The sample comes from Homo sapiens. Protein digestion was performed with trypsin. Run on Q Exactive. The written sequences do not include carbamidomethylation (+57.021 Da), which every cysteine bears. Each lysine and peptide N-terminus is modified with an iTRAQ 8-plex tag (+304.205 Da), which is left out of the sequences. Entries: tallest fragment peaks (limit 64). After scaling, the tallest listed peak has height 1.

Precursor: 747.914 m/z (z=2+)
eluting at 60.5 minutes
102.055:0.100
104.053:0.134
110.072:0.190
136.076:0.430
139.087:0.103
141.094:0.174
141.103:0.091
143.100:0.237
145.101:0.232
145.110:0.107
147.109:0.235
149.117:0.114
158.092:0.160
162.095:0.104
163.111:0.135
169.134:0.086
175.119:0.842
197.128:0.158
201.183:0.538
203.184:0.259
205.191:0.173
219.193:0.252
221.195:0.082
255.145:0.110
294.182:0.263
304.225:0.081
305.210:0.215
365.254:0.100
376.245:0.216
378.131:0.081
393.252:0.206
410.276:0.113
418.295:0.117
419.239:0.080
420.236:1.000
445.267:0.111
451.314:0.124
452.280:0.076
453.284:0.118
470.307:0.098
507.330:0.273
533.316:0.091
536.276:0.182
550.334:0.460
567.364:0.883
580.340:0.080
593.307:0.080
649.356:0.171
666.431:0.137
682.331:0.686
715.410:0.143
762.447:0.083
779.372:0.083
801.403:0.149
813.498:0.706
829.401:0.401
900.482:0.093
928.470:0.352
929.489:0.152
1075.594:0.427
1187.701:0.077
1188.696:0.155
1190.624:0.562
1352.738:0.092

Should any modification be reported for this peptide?
No reportable modification.

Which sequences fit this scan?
{"DFDFVPPVVR": "near certain"}

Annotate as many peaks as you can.
y1-NH3 at 158.092, int(VP-CO) at 169.134, y1 at 175.119, int(VP) at 197.128, int(VPP) at 294.182, int(VPPV) at 393.252, b1 at 420.236, y4-NH3 at 453.284, y4 at 470.307, y5-NH3 at 550.334, y5 at 567.364, y6 at 666.431, b3 at 682.331, a4 at 801.403, y7 at 813.498, b4 at 829.401, b5 at 928.470, y9 at 1075.594

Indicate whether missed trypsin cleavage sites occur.
No.

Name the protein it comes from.
Complement C3 (C3, P01024), residues 1245 to 1254.

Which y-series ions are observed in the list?
y1, y4, y5, y6, y7 and y9.